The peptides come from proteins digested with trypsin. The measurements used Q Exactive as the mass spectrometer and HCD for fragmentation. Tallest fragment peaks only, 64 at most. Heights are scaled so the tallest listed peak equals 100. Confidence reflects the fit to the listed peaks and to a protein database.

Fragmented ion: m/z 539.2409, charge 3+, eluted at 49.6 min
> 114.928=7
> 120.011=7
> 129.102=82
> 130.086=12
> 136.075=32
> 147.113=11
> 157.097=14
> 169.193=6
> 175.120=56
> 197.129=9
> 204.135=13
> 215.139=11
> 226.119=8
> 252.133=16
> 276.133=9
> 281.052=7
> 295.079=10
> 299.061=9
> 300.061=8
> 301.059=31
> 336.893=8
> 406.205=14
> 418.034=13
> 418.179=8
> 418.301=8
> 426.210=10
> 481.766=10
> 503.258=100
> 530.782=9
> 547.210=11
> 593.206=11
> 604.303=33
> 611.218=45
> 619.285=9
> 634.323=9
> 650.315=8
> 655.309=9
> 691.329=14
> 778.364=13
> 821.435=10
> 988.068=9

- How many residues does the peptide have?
  A total of 16 residues.

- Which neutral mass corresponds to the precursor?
  The neutral mass is 1614.701 Da, from (m/z − 1.00728) × 3.

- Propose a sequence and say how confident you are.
  M[Oxidation]M[Oxidation]GSTALNSSTPSGSR
Confidence in the match: high

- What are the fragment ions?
    175.12 y1+
  252.13 y5++
  295.08 b2+
  406.21 y4+
  503.26 y5+
  593.21 b6-H2O+
  604.30 y6+
  611.22 b6+
  691.33 y7+
  778.36 y8+

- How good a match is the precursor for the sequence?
  The calculated m/z comes out at 539.2399, for an error of +1.9 ppm.